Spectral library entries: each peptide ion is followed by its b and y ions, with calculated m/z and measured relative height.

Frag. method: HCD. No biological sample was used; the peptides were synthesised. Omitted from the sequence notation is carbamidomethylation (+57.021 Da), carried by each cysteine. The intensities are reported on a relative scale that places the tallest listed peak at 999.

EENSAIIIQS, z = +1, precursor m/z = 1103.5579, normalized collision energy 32
373.135		182 = b3
460.167		170 = b4
531.205		919 = b5
644.289		999 = b6
757.373		397 = b7

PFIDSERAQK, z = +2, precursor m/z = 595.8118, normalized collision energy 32
147.113		70 = y1
245.128		919 = b2
275.171		10 = y2
346.208		20 = y3
358.213		90 = b3
359.696		10 = y6²⁺
417.209		20 = y7²⁺
473.239		110 = b4
473.751		110 = y8²⁺
502.310		80 = y4
522.759		60 = b9²⁺
547.285		260 = y9²⁺
631.352		60 = y5
718.384		400 = y6
833.411		779 = y7
845.415		30 = b7
916.452		30 = b8
946.495		999 = y8
1044.511		70 = b9
1093.564		410 = y9

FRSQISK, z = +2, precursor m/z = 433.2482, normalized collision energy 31
147.113		929 = y1
234.145		879 = y2
260.137		130 = b4²⁺
304.177		110 = b2
360.195		150 = b6²⁺
391.209		160 = b3
519.267		989 = b4
562.320		90 = y5
632.352		999 = b5
719.383		619 = b6

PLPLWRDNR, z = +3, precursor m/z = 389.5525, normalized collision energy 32
175.119		120 = y1
211.144		180 = b2
289.162		759 = y2
373.688		70 = y5²⁺
404.189		50 = y3
430.230		100 = y6²⁺
478.757		999 = y7²⁺
535.299		150 = y8²⁺
746.369		20 = y5

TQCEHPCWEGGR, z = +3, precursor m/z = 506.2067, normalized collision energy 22
230.114		170 = b2
289.162		20 = y3
418.204		20 = y4
431.187		220 = y7²⁺
499.717		40 = y8²⁺
564.238		60 = y9²⁺
604.284		20 = y5
644.253		999 = y10²⁺
656.246		50 = b5
708.283		90 = y11²⁺
861.367		50 = y7

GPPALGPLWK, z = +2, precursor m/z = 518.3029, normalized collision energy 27
147.113		20 = y1
155.081		310 = b2
252.134		60 = b3
323.171		70 = b4
333.192		30 = y2
436.255		100 = b5
441.266		100 = y8²⁺
489.792		70 = y9²⁺
493.277		30 = b6
543.329		50 = y4
600.350		210 = y5
713.434		130 = y6
784.472		120 = y7
881.524		999 = y8
889.493		20 = b9

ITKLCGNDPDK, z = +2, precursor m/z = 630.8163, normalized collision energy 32
147.113		160 = y1
215.139		120 = b2
262.140		100 = y2
343.234		100 = b3
359.193		999 = y3
456.318		190 = b4
474.219		60 = y4
523.750		569 = y9²⁺
574.274		420 = y10²⁺
588.262		20 = y5
616.349		50 = b5
645.284		200 = y6
805.315		579 = y7
902.440		290 = b8
918.399		669 = y8
1046.494		270 = y9
1114.520		50 = b10
1147.541		80 = y10

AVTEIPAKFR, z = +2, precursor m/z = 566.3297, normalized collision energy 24
171.113		170 = b2
175.119		20 = y1
272.160		80 = b3
309.690		20 = y5²⁺
322.187		20 = y2
366.232		60 = y6²⁺
401.203		300 = b4
430.753		40 = y7²⁺
450.282		10 = y3
481.277		759 = y8²⁺
514.287		120 = b5
521.319		20 = y4
530.811		80 = y9²⁺
618.372		999 = y5
731.456		150 = y6
860.499		90 = y7
961.547		230 = y8

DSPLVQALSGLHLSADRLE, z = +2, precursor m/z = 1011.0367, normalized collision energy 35
148.060		10 = y1
203.066		30 = b2
261.145		20 = y2
300.119		320 = b3
413.203		999 = b4
417.246		370 = y3
512.271		460 = b5
532.273		90 = y4
599.315		40 = y11²⁺
603.310		120 = y5
640.330		110 = b6
655.857		50 = y12²⁺
690.342		430 = y6
711.367		250 = b7
755.405		140 = y14²⁺
803.426		270 = y7
804.939		160 = y15²⁺
824.451		90 = b8
880.968		30 = b17²⁺
910.007		350 = y17²⁺
911.483		30 = b9
937.510		30 = b18²⁺
940.485		340 = y8
953.523		90 = y18²⁺
968.505		20 = b10
1053.569		70 = y9
1081.589		20 = b11
1110.590		290 = y10
1197.622		450 = y11
1218.648		40 = b12
1310.706		230 = y12
1331.732		30 = b13
1381.743		190 = y13
1509.802		70 = y14

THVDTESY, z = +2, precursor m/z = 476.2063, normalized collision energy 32
182.081		999 = y1
239.114		659 = b2
269.113		430 = y2
338.182		410 = b3
385.669		10 = b7²⁺
453.209		230 = b4
554.257		160 = b5
683.299		180 = b6
770.332		80 = b7

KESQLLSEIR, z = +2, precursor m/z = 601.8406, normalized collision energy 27
175.119		130 = y1
258.145		110 = b2
288.203		559 = y2
345.177		40 = b3
417.246		50 = y3
473.235		30 = b4
504.278		290 = y4
586.320		110 = b5
617.362		420 = y5
699.404		120 = b6
730.446		300 = y6
786.436		30 = b7
858.504		150 = y7
915.478		320 = b8
945.536		999 = y8
1028.562		60 = b9
1074.579		749 = y9